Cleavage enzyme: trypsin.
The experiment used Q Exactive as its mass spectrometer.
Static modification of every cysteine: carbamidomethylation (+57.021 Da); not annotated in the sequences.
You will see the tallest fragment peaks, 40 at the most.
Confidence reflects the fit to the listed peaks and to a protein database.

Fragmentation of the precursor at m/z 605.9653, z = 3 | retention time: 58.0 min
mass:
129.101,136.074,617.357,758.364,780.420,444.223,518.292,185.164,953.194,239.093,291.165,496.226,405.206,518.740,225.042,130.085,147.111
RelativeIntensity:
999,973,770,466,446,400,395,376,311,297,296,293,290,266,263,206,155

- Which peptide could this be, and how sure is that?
    TRADKEGDYYVLNGSK | 0.99

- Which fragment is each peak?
  147.111: y1
291.165: y3
405.206: y4
518.292: y5
617.357: y6
780.420: y7
444.223: b4
758.364: b7
518.740: b9^2+
129.101: y1-18
130.085: y1-17
136.074: immonium Y

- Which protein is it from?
  Short/branched chain specific acyl-CoA dehydrogenase, mitochondrial (ACADSB, P45954, Homo sapiens), residues 190 to 205.